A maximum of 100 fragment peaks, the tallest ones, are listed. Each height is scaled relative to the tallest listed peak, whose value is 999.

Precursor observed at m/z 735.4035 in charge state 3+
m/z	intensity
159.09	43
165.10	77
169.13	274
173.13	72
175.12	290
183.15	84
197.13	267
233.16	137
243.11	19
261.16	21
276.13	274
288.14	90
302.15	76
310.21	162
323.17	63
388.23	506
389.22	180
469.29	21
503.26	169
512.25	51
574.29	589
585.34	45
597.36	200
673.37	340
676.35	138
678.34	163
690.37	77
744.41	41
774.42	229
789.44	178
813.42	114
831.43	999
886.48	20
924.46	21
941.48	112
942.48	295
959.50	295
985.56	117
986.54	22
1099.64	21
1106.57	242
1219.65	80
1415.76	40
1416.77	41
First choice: VGMLFQLPVLFQGTVADNVR (confidence 0.99)
Elemental formula: C101H162N26O27S; Share of listed intensity explained: 87%; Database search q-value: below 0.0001; Species: Arabidopsis thaliana; Neutral mass: 2203.189 Da; Residues whose order the peaks leave open: V1-M3, L4-Q6, N18-V19
Annotated peaks: internal PV-CO = 169.13 | y1 = 175.12 | internal PV = 197.13 | internal LF-CO = 233.16 | internal LF = 261.16 | internal FQ = 276.13 | b3 = 288.14 | internal GML = 302.15 | internal LPV = 310.21 | y3 = 388.23 | internal LFQ = 389.22 | y4 = 503.26 | y5 = 574.29 | internal PVLFQ = 585.34 | y6 = 673.37 | b6 = 676.35 | y7 = 774.42 | b7 = 789.44 | y8-H2O = 813.42 | y8 = 831.43 | b8 = 886.48 | y9-H2O = 941.48 | y9-NH3 = 942.48 | y9 = 959.50 | b9 = 985.56 | y10 = 1106.57 | y11 = 1219.65 | y13 = 1415.76 | y13 iso1 = 1416.77

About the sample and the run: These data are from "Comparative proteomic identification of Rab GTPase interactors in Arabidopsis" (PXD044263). The biological material was derived from Arabidopsis thaliana. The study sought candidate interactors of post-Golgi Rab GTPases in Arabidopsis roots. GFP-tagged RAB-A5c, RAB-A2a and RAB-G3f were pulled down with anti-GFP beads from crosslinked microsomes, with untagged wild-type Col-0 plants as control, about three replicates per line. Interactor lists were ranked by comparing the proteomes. Recorded for this sample: strain: Col-0; material: roots; treatment: naphthyl acetic acid; dose: 5 µM; time: 3 days after treatment (17 days growth); medium: 0.3x Murashige and Skoog, 1% sucrose, liquid; extract: anti-GFP co-immunoprecipitation of crosslinked microsomes. enzyme=trypsin. These spectra were measured on Q Exactive.